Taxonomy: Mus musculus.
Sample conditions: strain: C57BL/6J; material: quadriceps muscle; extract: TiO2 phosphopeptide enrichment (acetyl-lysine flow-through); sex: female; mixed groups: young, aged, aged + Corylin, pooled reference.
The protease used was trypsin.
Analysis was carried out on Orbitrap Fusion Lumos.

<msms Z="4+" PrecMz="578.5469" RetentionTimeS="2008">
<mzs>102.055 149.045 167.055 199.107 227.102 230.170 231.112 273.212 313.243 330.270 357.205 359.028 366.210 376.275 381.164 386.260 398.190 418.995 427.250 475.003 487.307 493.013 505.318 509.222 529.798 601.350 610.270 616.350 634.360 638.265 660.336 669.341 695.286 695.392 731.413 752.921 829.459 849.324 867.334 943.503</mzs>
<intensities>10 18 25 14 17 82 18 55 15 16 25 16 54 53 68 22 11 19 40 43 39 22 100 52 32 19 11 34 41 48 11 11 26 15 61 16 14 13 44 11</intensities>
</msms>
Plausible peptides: {"[+229.1629]-C[+47.9847]QEGGDIK[+229.1629]ENPEEK[+229.1629]": "90%"}
Modified residues: a TMT 6/10/11-plex tag on the N-terminus, trioxidation on C1, a TMT 6/10/11-plex tag on K8 and a TMT 6/10/11-plex tag on K14
Molecular formula: C87[13C]12H162N21[15N]3O36S
Calculated monoisotopic mass: 2310.1618 Da
Share of listed intensity explained: 67%
Backbone bonds with an ion: 10 of 13
Protein: Junctophilin-1 (Jph1, Q9ET80)
Location: 428-441
Protein's organism: Mus musculus
Measured neutral mass: 2310.158 Da
Order taken from the database: G5-D6, I7-K8, E9-N10
Ion assignments: y1 376.275; y2 505.318; y3 634.360; y4 731.413; y4^2+ 366.210; b1 381.164; b2 509.222; b3 638.265; b4 695.286; b6 867.334; b8^2+ 669.341; y2-18 487.307; y3-18 616.350; y4-18^2+ 357.205; b6-18 849.324; b8-18^2+ 660.336; a3 610.270; internal PE-28 199.107; internal PE 227.102; internal K[+229.1629]EN 601.350; immonium E 102.055; cleaved tag 230.170